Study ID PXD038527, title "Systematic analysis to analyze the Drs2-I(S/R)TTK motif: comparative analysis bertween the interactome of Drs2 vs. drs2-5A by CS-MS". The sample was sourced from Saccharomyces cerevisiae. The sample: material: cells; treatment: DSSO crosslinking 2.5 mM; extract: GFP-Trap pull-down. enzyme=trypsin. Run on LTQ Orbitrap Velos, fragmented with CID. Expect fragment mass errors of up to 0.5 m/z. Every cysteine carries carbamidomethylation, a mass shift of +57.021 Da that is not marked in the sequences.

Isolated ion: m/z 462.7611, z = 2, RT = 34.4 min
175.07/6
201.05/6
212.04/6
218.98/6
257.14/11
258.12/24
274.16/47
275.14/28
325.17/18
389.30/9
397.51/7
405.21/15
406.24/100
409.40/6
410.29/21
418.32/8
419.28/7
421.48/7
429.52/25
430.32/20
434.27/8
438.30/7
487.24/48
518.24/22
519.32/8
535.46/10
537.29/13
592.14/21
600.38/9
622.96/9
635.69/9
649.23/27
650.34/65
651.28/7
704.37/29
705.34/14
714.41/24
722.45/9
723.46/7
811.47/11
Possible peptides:
1. LPNIPDQK (0.99)
Mods: none
Share of listed intensity explained: 56%
Backbone bonds with an ion: 6 of 7
Protein match: Cell wall assembly regulator SMI1 (SMI1, P32566)
Organism: Saccharomyces cerevisiae
Measured neutral mass: 923.508 Da
Peak labels: 406.24 [y7++], 650.34 [b6], 487.24 [y4], 275.14 [y2], 714.41 [y6], 258.12 [y2-NH3], 518.24 [b5-NH3], 410.29 [a4], 325.17 [b3], 257.14 [y2-H2O], 811.47 [y7], 535.46 [b5], 600.38 [y5], 519.32 [b5-NH3 isotope], 651.28 [b6 isotope], 438.30 [b4]